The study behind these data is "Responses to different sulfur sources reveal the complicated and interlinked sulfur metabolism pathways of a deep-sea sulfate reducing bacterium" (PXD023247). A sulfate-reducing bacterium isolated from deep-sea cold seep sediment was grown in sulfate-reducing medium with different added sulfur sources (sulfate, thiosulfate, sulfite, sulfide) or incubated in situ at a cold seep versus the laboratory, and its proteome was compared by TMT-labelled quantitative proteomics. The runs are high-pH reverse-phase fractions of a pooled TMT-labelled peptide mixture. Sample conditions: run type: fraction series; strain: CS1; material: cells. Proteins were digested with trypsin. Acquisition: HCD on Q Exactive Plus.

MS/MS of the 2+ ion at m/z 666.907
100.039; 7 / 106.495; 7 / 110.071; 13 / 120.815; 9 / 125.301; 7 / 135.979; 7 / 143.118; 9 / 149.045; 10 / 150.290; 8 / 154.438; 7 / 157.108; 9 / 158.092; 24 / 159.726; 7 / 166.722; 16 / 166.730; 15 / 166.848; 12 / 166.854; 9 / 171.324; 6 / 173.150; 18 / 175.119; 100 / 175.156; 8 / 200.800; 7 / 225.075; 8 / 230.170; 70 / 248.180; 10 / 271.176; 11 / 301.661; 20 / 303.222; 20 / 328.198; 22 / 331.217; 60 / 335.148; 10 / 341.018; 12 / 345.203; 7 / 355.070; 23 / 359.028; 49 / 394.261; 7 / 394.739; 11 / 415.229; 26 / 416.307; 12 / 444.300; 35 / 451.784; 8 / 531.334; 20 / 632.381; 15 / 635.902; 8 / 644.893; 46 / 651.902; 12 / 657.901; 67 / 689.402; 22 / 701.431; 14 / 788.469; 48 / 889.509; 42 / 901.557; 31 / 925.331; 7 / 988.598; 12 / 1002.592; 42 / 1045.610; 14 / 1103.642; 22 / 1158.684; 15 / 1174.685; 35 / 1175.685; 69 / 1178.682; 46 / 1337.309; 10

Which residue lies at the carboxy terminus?
Arginine [R].

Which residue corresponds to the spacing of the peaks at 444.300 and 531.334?
Between the peaks lies a gap of 87.034, matching serine (S), for which the residue mass is 87.032.

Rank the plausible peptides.
[+229.1629]-TLSTGVISGLR - 0.99

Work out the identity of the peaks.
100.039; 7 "n/a" / 106.495; 7 "n/a" / 110.071; 13 "n/a" / 120.815; 9 "n/a" / 125.301; 7 "n/a" / 135.979; 7 "n/a" / 143.118; 9 "n/a" / 149.045; 10 "n/a" / 150.290; 8 "n/a" / 154.438; 7 "n/a" / 157.108; 9 "y1-H2O" / 158.092; 24 "y1-NH3" / 159.726; 7 "n/a" / 166.722; 16 "n/a" / 166.730; 15 "n/a" / 166.848; 12 "n/a" / 166.854; 9 "n/a" / 171.324; 6 "n/a" / 173.150; 18 "n/a" / 175.119; 100 "y1" / 175.156; 8 "n/a" / 200.800; 7 "n/a" / 225.075; 8 "n/a" / 230.170; 70 "intact tag" / 248.180; 10 "n/a" / 271.176; 11 "y2-NH3" / 301.661; 20 "n/a" / 303.222; 20 "a1" / 328.198; 22 "y3-NH3" / 331.217; 60 "b1" / 335.148; 10 "n/a" / 341.018; 12 "n/a" / 345.203; 7 "n/a" / 355.070; 23 "n/a" / 359.028; 49 "n/a" / 394.261; 7 "n/a" / 394.739; 11 "n/a" / 415.229; 26 "y4-NH3" / 416.307; 12 "a2" / 444.300; 35 "b2" / 451.784; 8 "n/a" / 531.334; 20 "b3" / 632.381; 15 "b4" / 635.902; 8 "n/a" / 644.893; 46 "n/a" / 651.902; 12 "n/a" / 657.901; 67 "p-H2O^2+" / 689.402; 22 "b5" / 701.431; 14 "y7" / 788.469; 48 "b6" / 889.509; 42 "y9" / 901.557; 31 "b7" / 925.331; 7 "n/a" / 988.598; 12 "b8" / 1002.592; 42 "y10" / 1045.610; 14 "b9" / 1103.642; 22 "n/a" / 1158.684; 15 "b10" / 1174.685; 35 "n/a" / 1175.685; 69 "n/a" / 1178.682; 46 "n/a" / 1337.309; 10 "n/a"

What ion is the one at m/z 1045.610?
The ion b9 gives the peak at m/z 1045.610; it corresponds to the first 9 residues (TLSTGVISG), charge 1+.

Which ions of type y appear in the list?
y1, y7, y9 and y10.